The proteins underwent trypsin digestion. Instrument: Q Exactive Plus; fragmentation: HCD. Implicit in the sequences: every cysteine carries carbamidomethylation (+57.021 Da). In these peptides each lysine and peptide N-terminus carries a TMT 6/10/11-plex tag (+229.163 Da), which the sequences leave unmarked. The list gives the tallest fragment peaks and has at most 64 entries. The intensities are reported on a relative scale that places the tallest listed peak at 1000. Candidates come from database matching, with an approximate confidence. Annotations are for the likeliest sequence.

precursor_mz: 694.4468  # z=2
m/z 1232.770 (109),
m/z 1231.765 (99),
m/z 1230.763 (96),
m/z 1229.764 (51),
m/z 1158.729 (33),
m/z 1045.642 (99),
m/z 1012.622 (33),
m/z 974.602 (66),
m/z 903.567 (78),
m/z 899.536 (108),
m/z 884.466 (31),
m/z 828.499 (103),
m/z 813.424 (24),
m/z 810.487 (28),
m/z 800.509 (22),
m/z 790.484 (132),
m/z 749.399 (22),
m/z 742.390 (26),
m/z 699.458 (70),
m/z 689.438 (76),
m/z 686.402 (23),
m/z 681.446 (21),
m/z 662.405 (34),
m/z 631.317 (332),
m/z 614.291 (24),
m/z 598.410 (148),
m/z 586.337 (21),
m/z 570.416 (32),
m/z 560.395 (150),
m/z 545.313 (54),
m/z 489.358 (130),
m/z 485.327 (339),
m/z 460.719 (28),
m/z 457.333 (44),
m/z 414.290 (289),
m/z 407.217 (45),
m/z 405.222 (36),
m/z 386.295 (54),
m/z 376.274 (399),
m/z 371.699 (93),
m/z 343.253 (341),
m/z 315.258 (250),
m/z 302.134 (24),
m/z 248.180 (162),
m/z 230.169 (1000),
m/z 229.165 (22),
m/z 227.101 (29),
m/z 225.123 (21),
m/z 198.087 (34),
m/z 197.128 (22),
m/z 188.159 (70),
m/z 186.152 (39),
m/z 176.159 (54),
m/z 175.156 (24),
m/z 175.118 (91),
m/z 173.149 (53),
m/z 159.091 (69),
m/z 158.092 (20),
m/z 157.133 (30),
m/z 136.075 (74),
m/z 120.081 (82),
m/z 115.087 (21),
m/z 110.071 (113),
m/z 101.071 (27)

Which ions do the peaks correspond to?
y1 +K 376.274
y2 +L 489.358
y3 +A 560.395
y4 +E 689.438
y5 +T 790.484
y6 +L 903.567
y7 +A 974.602
y8 +A 1045.642
b1 +L 343.253
b2 +A 414.290
b3 +A 485.327
b4 +L 598.410
b5 +T 699.458
b6 +E 828.499
b7 +A 899.536
b8 +L 1012.622
b5-H2O 681.446
b6-H2O 810.487
a1 315.258
a2 386.295
a3 457.333
a4 570.416
a6 800.509
internal-TEA 302.134
whole tag 230.169

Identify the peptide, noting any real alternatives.
LAALTEALK (99%)